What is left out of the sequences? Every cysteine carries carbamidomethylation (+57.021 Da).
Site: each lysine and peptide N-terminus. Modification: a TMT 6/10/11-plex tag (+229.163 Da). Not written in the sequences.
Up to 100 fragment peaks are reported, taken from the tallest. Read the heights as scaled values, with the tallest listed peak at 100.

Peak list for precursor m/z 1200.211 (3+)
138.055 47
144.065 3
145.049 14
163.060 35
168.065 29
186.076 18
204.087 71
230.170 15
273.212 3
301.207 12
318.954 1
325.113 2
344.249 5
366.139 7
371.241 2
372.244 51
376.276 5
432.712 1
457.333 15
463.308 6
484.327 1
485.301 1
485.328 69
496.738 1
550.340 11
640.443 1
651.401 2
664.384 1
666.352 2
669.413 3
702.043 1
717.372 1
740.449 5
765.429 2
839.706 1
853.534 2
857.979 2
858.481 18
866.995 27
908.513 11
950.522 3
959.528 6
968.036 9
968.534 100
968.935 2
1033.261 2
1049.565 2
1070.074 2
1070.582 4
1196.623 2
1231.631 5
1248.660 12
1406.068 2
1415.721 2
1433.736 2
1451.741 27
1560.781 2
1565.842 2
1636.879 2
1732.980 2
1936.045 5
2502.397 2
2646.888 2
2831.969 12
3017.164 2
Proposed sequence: AAIPSALDTN[Glycan:HexNAc2Hex9]SSK at M+1, fairly confident
Mods: an N-glycan of composition HexNAc2Hex9 on N10
Molecular formula: C139[13C]8H247N19[15N]2O80
Explained intensity: 74%
Neutral mass: 3597.611 Da (M+1 peak)
Stretches of unproven order: P4-S5
Ion assignments: 138.06: ox HexNAc fragment | 144.07: ox HexNAc fragment | 168.07: ox HexNAc-2H2O | 186.08: ox HexNAc-H2O | 204.09: ox HexNAc | 230.17: intact tag | 273.21: a(1) | 301.21: b(1) | 344.25: a(2) | 366.14: ox HexHexNAc | 372.24: b(2) | 376.28: y(1) | 457.33: a(3) | 463.31: y(2) | 485.33: b(3) | 550.34: y(3) | 651.40: b(5)-H2O | 664.38: y(4) | 669.41: b(5) | 740.45: b(6) | 765.43: y(5) | 853.53: b(7) | 867.00: Y0^2+ | 968.53: Y1^2+ | 1070.07: Y2^2+ | 1070.58: Y2^2+ iso1 | 1231.63: y(10)-NH3 | 1248.66: y(10) | 1732.98: Y0

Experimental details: The sample was prepared from Homo sapiens. Sample details: material: lung tissue; clinical group: never-smoker lung adenocarcinoma without EGFR or ALK alteration; extract: tryptic peptides, high-pH reversed-phase fraction, global proteome; fraction: 18. Proteins were digested with trypsin. Mass spectrometer: Q Exactive. Fragmentation method: HCD.